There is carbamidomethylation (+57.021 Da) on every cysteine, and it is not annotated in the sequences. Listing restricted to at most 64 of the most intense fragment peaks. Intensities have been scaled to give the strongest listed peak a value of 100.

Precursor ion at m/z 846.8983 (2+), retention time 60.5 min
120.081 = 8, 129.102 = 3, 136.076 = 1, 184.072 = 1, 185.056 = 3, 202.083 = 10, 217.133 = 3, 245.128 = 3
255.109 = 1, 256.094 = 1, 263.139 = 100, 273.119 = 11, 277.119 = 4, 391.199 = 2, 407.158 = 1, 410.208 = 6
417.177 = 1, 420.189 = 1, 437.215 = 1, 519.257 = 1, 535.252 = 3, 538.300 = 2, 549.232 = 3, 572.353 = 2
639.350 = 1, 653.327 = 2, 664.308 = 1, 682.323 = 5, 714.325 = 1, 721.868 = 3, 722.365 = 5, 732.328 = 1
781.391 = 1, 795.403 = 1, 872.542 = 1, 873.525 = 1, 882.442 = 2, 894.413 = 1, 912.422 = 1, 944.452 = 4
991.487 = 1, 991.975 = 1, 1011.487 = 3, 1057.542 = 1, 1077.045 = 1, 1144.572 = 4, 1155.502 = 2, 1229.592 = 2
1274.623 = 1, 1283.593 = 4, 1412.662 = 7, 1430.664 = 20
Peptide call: NSAFESLYQDKFPF
How sure: secure
Elemental formula: C80H109N17O24
Monoisotopic mass: 1691.7831 Da
Precursor error: -0.6 ppm
Share of listed intensity explained: 83%
From protein: U5 small nuclear ribonucleoprotein 200 kDa helicase (SNRNP200, O75643)
Location: 1314-1327
Observed mass: 1691.782 Da
Identified fragments:
  120.081 imm. F
  136.076 imm. Y
  184.072 b2-H2O
  185.056 b2-NH3
  202.083 b2
  245.128 a3
  255.109 b3-H2O
  256.094 b3-NH3
  263.139 y2
  273.119 b3
  277.119 internal FE
  391.199 internal DKF
  407.158 internal YQD
  410.208 y3
  420.189 b4
  519.257 internal QDKF
  535.252 internal YQDK
  538.300 y4
  549.232 b5
  653.327 y5
  732.328 b7-NH3
  781.391 y6
  944.452 y7
  1057.542 y8
  1144.572 y9
  1155.502 b10
  1283.593 b11
  1412.662 b12-H2O
  1430.664 b12

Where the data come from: Sample origin: Homo sapiens. Ions fragmented via HCD.